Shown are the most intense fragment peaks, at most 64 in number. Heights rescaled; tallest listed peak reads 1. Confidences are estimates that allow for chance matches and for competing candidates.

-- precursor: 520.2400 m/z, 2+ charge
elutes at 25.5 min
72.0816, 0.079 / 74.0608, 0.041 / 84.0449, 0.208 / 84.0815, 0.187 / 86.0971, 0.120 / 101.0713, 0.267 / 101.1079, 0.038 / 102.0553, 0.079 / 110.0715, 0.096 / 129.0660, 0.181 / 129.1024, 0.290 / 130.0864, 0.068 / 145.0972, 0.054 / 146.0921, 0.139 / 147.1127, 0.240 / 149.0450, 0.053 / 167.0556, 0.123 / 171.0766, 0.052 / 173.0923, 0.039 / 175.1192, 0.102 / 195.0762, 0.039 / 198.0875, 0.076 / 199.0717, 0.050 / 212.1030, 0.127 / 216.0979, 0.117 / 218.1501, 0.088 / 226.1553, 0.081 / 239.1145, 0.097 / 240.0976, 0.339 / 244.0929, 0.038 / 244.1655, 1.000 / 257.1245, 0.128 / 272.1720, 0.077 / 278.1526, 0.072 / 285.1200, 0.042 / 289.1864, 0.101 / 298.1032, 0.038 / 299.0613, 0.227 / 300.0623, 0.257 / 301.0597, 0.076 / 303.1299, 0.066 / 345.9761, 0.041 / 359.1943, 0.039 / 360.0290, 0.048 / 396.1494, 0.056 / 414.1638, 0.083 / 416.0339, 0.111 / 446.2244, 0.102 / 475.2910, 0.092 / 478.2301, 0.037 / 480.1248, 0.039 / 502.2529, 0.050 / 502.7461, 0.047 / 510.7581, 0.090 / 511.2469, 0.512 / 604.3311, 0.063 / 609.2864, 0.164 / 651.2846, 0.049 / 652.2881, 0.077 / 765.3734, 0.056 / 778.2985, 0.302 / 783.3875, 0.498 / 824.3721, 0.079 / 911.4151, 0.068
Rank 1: QSSQYSDPK, secure, 99%
Mods: none
Chemical formula: C43H66N12O18
Calculated mass: 1038.4618 Da
Precursor error: +3.5 ppm
Backbone bonds with an ion: 8 of 8
From protein: Katanin p60 ATPase-containing subunit A1 (KATNA1, O75449)
Residues: 116-124
Organism: Homo sapiens
Order not shown by the fragments: none
Fragment annotation:
72.0816, 0.079 = unknown / 74.0608, 0.041 = unknown / 84.0449, 0.208 = immonium Q-NH3 / 84.0815, 0.187 = immonium K-NH3 / 86.0971, 0.120 = unknown / 101.0713, 0.267 = a1 / 101.1079, 0.038 = immonium K / 102.0553, 0.079 = unknown / 110.0715, 0.096 = unknown / 129.0660, 0.181 = unknown / 129.1024, 0.290 = y1-H2O / 130.0864, 0.068 = y1-NH3 / 145.0972, 0.054 = unknown / 146.0921, 0.139 = unknown / 147.1127, 0.240 = y1 / 149.0450, 0.053 = unknown / 167.0556, 0.123 = unknown / 171.0766, 0.052 = unknown / 173.0923, 0.039 = unknown / 175.1192, 0.102 = unknown / 195.0762, 0.039 = unknown / 198.0875, 0.076 = b2-H2O / 199.0717, 0.050 = b2-NH3 / 212.1030, 0.127 = unknown / 216.0979, 0.117 = b2 / 218.1501, 0.088 = unknown / 226.1553, 0.081 = y2-H2O / 239.1145, 0.097 = unknown / 240.0976, 0.339 = unknown / 244.0929, 0.038 = unknown / 244.1655, 1.000 = y2 / 257.1245, 0.128 = unknown / 272.1720, 0.077 = unknown / 278.1526, 0.072 = unknown / 285.1200, 0.042 = b3-H2O / 289.1864, 0.101 = unknown / 298.1032, 0.038 = unknown / 299.0613, 0.227 = unknown / 300.0623, 0.257 = unknown / 301.0597, 0.076 = unknown / 303.1299, 0.066 = b3 / 345.9761, 0.041 = unknown / 359.1943, 0.039 = y3 / 360.0290, 0.048 = unknown / 396.1494, 0.056 = unknown / 414.1638, 0.083 = b4-NH3 / 416.0339, 0.111 = unknown / 446.2244, 0.102 = y4 / 475.2910, 0.092 = unknown / 478.2301, 0.037 = unknown / 480.1248, 0.039 = unknown / 502.2529, 0.050 = unknown / 502.7461, 0.047 = unknown / 510.7581, 0.090 = unknown / 511.2469, 0.512 = unknown / 604.3311, 0.063 = unknown / 609.2864, 0.164 = y5 / 651.2846, 0.049 = unknown / 652.2881, 0.077 = unknown / 765.3734, 0.056 = unknown / 778.2985, 0.302 = b7-H2O / 783.3875, 0.498 = unknown / 824.3721, 0.079 = y7 / 911.4151, 0.068 = y8

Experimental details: The material is from Homo sapiens. Experimental condition: material: glioblastoma cell line cells. MS2 fragmentation method: HCD.